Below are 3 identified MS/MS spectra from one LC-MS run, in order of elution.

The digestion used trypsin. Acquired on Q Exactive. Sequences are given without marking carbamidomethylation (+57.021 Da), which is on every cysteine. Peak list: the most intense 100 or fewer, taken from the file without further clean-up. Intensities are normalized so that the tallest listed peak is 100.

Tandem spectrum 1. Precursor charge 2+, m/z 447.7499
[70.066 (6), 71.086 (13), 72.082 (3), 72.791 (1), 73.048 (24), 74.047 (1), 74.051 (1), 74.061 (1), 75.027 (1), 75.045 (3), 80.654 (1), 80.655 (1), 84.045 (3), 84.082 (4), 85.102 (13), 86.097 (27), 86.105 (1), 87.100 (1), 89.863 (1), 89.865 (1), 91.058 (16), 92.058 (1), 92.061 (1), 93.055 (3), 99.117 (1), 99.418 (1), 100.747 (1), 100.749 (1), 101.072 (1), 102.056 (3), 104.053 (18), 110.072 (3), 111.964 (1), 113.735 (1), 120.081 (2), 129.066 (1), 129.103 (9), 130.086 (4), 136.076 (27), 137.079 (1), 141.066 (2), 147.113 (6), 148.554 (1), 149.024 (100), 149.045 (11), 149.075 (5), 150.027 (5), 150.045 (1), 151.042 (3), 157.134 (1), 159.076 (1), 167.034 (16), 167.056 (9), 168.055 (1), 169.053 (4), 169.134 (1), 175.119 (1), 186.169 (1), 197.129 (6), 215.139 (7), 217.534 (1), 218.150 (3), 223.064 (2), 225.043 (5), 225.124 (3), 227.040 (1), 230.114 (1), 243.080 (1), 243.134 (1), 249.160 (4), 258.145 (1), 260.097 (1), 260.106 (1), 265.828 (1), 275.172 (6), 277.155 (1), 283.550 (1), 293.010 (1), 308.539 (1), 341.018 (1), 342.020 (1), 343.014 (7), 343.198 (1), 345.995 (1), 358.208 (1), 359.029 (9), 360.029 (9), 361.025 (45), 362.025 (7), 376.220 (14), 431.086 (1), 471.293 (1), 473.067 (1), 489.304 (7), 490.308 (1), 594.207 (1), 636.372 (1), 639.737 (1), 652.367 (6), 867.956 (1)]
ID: ELYLTGAK [near certain]
Ions assigned: 74.061 [immonium T], 84.045 [immonium E-H2O], 84.082 [immonium K-NH3], 86.097 [immonium L/I], 87.100 [immonium L/I iso1], 102.056 [a1], 129.103 [y1-H2O], 130.086 [y1-NH3], 136.076 [immonium Y], 137.079 [immonium Y iso1], 147.113 [y1], 215.139 [a2], 218.150 [y2], 225.124 [b2-H2O], 230.114 [int TGA], 243.134 [b2], 258.145 [y3-NH3], 275.172 [y3], 343.198 [int LTGA], 358.208 [y4-H2O], 376.220 [y4], 471.293 [y5-H2O], 489.304 [y5], 490.308 [y5 iso1], 652.367 [y6]

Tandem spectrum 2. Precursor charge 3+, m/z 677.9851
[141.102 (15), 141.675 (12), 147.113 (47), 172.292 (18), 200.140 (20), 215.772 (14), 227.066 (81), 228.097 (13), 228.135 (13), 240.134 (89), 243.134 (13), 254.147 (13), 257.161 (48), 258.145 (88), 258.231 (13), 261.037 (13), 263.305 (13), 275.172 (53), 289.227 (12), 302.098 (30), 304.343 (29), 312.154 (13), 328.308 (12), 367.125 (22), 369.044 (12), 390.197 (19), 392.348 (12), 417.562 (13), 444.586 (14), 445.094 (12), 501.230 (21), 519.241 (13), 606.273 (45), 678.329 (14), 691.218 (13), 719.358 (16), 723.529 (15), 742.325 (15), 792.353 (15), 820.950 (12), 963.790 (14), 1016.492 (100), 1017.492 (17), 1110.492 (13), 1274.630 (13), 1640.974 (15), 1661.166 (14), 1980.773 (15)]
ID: (ac)-SDGTNLEEKPAELSEDQK [very likely]
Ions assigned: 147.113 [y1], 200.140 [int NL-CO], 227.066 [b2-H2O], 228.135 [int NL], 243.134 [int LE], 257.161 [y2-H2O], 258.145 [y2-NH3], 275.172 [y2], 302.098 [b3], 390.197 [y3], 501.230 [y4-H2O], 519.241 [y4], 606.273 [y5], 719.358 [y6], 1016.492 [y9], 1017.492 [y9 iso1]

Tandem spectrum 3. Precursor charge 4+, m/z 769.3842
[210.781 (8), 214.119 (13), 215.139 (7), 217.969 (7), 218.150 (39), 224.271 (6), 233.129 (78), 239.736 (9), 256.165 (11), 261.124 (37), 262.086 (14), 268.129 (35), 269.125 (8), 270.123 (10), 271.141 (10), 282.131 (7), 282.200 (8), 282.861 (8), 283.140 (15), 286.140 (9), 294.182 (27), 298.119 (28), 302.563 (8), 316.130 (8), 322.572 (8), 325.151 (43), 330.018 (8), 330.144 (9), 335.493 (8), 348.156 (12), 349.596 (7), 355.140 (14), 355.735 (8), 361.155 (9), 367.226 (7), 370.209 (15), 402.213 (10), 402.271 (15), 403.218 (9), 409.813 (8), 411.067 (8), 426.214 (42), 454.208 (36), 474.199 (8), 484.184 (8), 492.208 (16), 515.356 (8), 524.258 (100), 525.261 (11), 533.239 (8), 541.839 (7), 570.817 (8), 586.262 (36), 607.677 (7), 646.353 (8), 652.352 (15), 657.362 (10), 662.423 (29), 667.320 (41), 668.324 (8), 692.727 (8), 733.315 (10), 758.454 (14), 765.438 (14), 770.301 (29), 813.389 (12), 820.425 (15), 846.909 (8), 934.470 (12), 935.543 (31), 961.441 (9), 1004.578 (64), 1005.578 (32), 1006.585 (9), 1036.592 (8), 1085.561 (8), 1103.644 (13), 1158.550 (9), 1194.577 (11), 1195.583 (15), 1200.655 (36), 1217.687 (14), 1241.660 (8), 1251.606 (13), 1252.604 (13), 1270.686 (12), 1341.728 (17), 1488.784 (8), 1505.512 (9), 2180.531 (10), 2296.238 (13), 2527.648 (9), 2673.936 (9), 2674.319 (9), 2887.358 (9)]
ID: EWGVNVQPYSGSPANFAAYTGLLKPHDR [very likely]
Ions assigned: 271.141 [int GVN], 283.140 [int PAN], 298.119 [b2-H2O], 316.130 [b2], 330.144 [int PYS-H2O], 348.156 [int PYS], 355.140 [b3-H2O], 370.209 [int GVNV], 454.208 [b4-H2O], 492.208 [int PYSGS], 524.258 [y4], 525.261 [y4 iso1], 586.262 [b5], 652.352 [y5], 667.320 [b6-H2O], 668.324 [b6-H2O iso1], 765.438 [y6], 813.389 [b7], 935.543 [y8], 1036.592 [y9], 1270.686 [y11], 1341.728 [y12], 1488.784 [y13]